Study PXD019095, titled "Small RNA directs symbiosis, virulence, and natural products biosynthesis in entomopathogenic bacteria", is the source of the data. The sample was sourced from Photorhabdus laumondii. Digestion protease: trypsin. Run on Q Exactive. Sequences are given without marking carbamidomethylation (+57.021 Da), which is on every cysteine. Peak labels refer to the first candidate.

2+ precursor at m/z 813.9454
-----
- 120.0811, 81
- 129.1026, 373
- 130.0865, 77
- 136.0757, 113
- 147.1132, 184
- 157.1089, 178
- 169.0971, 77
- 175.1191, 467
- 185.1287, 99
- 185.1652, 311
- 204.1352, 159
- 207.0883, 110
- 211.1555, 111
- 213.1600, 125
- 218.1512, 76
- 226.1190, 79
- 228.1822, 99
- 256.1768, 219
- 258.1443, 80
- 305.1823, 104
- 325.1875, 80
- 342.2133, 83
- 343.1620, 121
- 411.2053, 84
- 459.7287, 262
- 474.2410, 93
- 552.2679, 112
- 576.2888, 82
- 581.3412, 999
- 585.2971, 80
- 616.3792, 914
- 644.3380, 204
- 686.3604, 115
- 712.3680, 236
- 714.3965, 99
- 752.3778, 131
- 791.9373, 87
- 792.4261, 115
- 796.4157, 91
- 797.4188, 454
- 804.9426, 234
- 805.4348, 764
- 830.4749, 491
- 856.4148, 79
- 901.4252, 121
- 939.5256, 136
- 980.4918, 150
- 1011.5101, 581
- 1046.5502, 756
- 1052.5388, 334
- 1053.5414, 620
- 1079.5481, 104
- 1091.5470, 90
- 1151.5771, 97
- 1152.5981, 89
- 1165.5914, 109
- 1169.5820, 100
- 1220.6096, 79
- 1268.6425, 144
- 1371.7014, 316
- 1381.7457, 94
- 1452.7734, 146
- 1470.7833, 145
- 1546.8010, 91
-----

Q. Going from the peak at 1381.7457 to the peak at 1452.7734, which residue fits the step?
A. Taking the difference yields 71.0277, in agreement with alanine (A), residue mass 71.0371.

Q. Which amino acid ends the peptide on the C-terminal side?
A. Arginine, R.

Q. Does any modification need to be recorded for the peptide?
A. None to report.

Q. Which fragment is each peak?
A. y1+ +R (175.12), y6+ (616.38), y8+ +VD (830.47), y10+ +TD (1046.55), y13++ +PLD (686.36), y14+ +V (1470.78), b2+ +RV (256.18), b5+ +PLD (581.34), b7+ +TD (797.42), b9+ +VD (1011.51), b11+ +AS (1169.58), b11++ (585.30), b12+ +V (1268.64), b13+ +I (1381.75), b14+ +A (1452.77), y1-H2O+ (157.11), y3-NH3+ (342.21), b11-H2O+ (1151.58), b11-H2O++ (576.29), a2+ (228.18), precursor-H2O++ (804.94), precursor-NH3++ (805.43), internal IA (185.13), internal VI-CO (185.17), internal VI (213.16), internal ASV (258.14), b11-H2O+ isotope (1152.60)

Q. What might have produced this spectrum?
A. RVPLDTDVDASVIAR, probability 99%

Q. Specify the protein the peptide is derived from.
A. ATP-dependent zinc metalloprotease FtsH (ftsH, A0A6L9JP09), residues 337 to 351.